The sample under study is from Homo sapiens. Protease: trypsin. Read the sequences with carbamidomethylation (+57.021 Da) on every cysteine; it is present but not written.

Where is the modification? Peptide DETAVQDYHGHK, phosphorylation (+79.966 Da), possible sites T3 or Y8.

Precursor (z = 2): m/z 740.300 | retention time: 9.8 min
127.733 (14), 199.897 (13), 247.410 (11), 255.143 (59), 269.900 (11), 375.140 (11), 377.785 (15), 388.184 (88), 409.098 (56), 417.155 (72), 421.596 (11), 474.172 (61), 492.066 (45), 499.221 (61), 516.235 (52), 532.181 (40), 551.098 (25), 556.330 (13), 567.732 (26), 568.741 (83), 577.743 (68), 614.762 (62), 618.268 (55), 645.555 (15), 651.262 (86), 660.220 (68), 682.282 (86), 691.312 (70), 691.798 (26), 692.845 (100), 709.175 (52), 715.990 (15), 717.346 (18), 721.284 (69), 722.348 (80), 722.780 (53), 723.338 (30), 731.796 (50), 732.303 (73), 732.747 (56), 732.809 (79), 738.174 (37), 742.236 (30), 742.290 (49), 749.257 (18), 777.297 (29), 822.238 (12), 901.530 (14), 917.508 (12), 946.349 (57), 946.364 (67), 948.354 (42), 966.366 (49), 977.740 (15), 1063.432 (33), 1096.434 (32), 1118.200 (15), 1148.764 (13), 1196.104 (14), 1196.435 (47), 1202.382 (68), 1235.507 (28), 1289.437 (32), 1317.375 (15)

For b4 at 417.155, b5 at 516.235 and y5 at 721.284, Y8 gives a match and placement on T3 gives none. The modification is placed on Y8, which gives DETAVQDY(+79.97)HGHK.

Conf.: 99%
Assigned peaks: 417.155 b4, 474.172 y7-NH3^2+, 516.235 b5, 567.732 y9^2+, 618.268 y10^2+, 691.312 precursor-H3PO4^2+, 721.284 y5, 731.796 precursor-NH3^2+, 732.303 precursor-NH3^2+ isotope, 732.809 precursor-NH3^2+ 2nd isotope, 742.290 b7-NH3, 946.364 y7-H2O, 1063.432 y8, 1196.435 b10, 1235.507 y10